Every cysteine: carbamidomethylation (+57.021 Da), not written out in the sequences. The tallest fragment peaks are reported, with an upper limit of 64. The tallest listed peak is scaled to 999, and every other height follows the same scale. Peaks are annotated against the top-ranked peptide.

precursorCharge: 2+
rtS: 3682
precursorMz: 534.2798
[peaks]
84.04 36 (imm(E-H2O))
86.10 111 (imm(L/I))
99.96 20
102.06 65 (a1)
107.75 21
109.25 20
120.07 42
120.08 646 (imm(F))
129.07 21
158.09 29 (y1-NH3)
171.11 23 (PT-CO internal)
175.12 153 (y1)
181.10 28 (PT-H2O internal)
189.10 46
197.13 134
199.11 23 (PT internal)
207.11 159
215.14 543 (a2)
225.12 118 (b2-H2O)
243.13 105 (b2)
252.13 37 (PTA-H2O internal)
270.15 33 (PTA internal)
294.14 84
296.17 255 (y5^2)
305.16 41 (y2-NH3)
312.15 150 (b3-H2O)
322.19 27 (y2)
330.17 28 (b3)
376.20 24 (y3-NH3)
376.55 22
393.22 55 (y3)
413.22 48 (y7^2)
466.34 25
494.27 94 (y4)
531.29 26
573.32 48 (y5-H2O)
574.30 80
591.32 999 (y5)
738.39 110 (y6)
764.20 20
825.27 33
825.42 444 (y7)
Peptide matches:
* ELSFPTAFR 99%
Mods: none | Chemical formula: C50H74N12O14 | Matched intensity: 85% | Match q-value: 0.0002 | Protein: Nephrocystin 3-like N-terminal domain-containing protein (ASPBRDRAFT_162737, A0A1L9U5M6) | Species: Aspergillus brasiliensis | Precursor neutral mass: 1066.545 Da | Stretches of unproven order: E1-L2

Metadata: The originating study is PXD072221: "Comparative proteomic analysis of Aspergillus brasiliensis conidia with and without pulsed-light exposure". Organism: Aspergillus brasiliensis CBS 101740. Shotgun proteomics compared Aspergillus brasiliensis conidia exposed to a high-fluence pulsed-light treatment (xenon lamp) with untreated conidia, to assess molecular alterations such as oxidative damage. Four biological replicates per condition, label-free. The sample: strain: CBS 101740; material: conidia; treatment: pulsed light; dose: 1.24 J/cm2. The proteins were cleaved with trypsin. Measured on Q Exactive HF.